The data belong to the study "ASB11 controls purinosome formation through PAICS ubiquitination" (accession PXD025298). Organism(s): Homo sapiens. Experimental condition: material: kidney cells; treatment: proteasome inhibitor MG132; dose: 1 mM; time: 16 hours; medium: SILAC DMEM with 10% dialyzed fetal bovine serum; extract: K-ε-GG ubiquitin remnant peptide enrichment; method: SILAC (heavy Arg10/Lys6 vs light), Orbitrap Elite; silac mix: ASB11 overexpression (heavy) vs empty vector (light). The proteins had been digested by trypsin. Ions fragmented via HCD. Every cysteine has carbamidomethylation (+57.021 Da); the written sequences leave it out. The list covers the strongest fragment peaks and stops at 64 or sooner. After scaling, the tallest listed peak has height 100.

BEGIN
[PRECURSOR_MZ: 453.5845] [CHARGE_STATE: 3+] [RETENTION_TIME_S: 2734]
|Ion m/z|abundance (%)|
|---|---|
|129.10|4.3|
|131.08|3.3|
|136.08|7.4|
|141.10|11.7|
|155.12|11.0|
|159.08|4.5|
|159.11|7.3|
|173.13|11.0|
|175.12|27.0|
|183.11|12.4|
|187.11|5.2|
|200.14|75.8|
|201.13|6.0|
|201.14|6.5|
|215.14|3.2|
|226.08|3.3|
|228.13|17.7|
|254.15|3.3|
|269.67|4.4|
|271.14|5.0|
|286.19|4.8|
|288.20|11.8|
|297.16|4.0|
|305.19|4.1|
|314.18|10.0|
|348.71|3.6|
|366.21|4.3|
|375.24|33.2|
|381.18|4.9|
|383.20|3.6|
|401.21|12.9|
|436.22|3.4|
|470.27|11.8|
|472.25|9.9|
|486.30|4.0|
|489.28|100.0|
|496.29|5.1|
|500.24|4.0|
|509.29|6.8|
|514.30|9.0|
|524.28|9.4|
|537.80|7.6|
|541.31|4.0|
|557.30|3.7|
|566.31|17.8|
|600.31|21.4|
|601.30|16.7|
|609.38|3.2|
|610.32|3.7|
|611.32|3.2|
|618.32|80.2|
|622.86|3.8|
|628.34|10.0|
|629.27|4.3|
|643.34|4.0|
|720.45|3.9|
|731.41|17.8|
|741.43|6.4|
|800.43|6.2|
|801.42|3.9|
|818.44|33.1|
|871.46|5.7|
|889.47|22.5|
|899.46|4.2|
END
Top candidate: NLK(gg)ASLENSLR
Est. probability: 99%
Modifications: a diglycine remnant of ubiquitin on K3; Molecular formula: C56H99N19O20; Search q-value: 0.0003; Source protein: Keratin, type I cytoskeletal 18 (KRT18, P05783); Residues: 315-325; Protein's organism: Homo sapiens; Neutral mass: 1357.732 Da; Order taken from the database: none
Interpreted peaks: 131.08 int. AS-CO, 159.08 int. AS, 173.13 int. SL-CO, 175.12 y1, 183.11 int. SL-H2O, 200.14 a2, 201.13 int. SL, 201.14 a2 13C, 228.13 b2, 286.19 int. K(gg)A-CO, 288.20 y2, 314.18 int. K(gg)A, 375.24 y3, 383.20 int. K(gg)AS-H2O, 401.21 int. K(gg)AS, 470.27 b3, 472.25 y4-NH3, 489.28 y4, 514.30 int. LK(gg)AS, 524.28 b4-NH3, 541.31 b4, 557.30 y9-H2O²⁺, 566.31 y9²⁺, 600.31 y5-H2O, 601.30 y5-NH3, 611.32 b5-NH3, 618.32 y5, 622.86 y10²⁺, 628.34 b5, 731.41 y6, 741.43 b6, 800.43 y7-H2O, 801.42 y7-NH3, 818.44 y7, 871.46 y8-H2O, 889.47 y8